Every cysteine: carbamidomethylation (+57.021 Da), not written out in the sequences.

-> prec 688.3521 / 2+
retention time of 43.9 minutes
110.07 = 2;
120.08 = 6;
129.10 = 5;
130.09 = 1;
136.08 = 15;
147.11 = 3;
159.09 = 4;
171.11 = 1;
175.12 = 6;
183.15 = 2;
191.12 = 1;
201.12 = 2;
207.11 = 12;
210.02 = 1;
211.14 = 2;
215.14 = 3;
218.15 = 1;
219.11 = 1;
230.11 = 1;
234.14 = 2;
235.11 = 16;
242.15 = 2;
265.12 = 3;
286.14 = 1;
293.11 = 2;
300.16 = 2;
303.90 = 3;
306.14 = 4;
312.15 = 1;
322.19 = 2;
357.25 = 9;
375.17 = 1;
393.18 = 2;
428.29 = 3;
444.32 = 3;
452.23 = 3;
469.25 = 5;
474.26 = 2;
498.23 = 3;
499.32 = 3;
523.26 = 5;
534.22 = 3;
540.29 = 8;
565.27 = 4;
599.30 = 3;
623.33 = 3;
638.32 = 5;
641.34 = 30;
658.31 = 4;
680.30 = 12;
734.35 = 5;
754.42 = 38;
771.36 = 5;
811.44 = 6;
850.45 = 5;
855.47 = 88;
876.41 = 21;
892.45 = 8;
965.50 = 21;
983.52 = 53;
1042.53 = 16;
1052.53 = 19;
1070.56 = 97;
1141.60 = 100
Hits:
1. YAASQTLTAFFR - 99%
Elemental formula: C64H94N16O18
Explained intensity: 71%
Bonds covered: 10 of 11
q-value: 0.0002
Observed mass: 1374.690 Da
Stretches of unproven order: Y1-A2
Marked peaks:
110.07 = 2 ?;
120.08 = 6 imm F;
129.10 = 5 ?;
130.09 = 1 ?;
136.08 = 15 imm Y;
147.11 = 3 ?;
159.09 = 4 ?;
171.11 = 1 ?;
175.12 = 6 y1;
183.15 = 2 ?;
191.12 = 1 internal-AF-CO;
201.12 = 2 ?;
207.11 = 12 a2;
210.02 = 1 ?;
211.14 = 2 ?;
215.14 = 3 internal-TL;
218.15 = 1 ?;
219.11 = 1 internal-AF;
230.11 = 1 internal-QT;
234.14 = 2 ?;
235.11 = 16 b2;
242.15 = 2 ?;
265.12 = 3 ?;
286.14 = 1 ?;
293.11 = 2 ?;
300.16 = 2 ?;
303.90 = 3 ?;
306.14 = 4 b3;
312.15 = 1 ?;
322.19 = 2 y2;
357.25 = 9 ?;
375.17 = 1 b4-H2O;
393.18 = 2 b4;
428.29 = 3 ?;
444.32 = 3 ?;
452.23 = 3 y3-NH3;
469.25 = 5 y3;
474.26 = 2 ?;
498.23 = 3 ?;
499.32 = 3 ?;
523.26 = 5 y4-NH3;
534.22 = 3 ?;
540.29 = 8 y4;
565.27 = 4 ?;
599.30 = 3 ?;
623.33 = 3 y5-H2O;
638.32 = 5 ?;
641.34 = 30 y5;
658.31 = 4 ?;
680.30 = 12 ?;
734.35 = 5 ?;
754.42 = 38 y6;
771.36 = 5 ?;
811.44 = 6 ?;
850.45 = 5 ?;
855.47 = 88 y7;
876.41 = 21 ?;
892.45 = 8 ?;
965.50 = 21 ?;
983.52 = 53 y8;
1042.53 = 16 ?;
1052.53 = 19 ?;
1070.56 = 97 y9;
1141.60 = 100 y10
Probably mixed in: SKYWDPVYEDAM(ox)DLIAK/3 at m/z 687.33, with y1 147.11, y2 218.15, y4 444.32, b4 565.27, b5 680.30, y8 892.45

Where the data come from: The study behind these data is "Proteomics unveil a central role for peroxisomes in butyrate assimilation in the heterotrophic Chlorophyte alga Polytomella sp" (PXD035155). The sample material stems from Polytomella sp. SAG 198.80. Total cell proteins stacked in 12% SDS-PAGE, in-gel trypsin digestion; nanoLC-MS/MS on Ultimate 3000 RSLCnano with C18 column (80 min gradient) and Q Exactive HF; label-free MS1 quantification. Digestion was done with trypsin. Tandem mass spectra were obtained on Q Exactive HF.